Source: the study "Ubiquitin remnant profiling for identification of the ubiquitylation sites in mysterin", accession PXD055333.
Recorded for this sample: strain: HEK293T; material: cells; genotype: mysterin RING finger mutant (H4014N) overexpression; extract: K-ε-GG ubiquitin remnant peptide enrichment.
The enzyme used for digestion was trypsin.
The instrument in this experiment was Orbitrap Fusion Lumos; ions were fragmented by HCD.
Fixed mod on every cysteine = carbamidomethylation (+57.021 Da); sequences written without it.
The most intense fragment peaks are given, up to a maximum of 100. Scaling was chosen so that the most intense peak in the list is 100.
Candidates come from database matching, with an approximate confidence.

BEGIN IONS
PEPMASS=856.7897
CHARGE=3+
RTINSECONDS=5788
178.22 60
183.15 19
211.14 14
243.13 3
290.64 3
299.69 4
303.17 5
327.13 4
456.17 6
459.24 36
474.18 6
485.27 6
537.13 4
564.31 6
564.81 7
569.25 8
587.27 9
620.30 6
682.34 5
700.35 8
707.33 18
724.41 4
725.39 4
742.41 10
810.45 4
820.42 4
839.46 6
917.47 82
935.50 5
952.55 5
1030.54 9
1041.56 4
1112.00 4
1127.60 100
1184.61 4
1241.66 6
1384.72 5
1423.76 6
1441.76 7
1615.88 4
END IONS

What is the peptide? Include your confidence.
ETNELLK[+114.0429]ELGSLPLPLSTSEQR
Probability: 99%
Lower-ranked matches: none

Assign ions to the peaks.
y10 1127.60, y8 917.47, y8²⁺ 459.24, internal-LP-CO 183.15, y6 707.33, internal-LP 211.14, b5 587.27, y9 1030.54, b5-H2O 569.25, b6 700.35, y10²⁺ M+1 564.81, b12 1441.76, b12-H2O 1423.76, b4 474.18, b4-H2O 456.17, y10²⁺ 564.31, y5 620.30, internal-LK[+114.0429]E 485.27, b6-H2O 682.34, y2 303.17, y13 1384.72, b9 1184.61, y7 820.42, b3-H2O 327.13

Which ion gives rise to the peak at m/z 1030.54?
That peak, m/z 1030.54, is y9: the last 9 residues (LPLSTSEQR), charge 1+.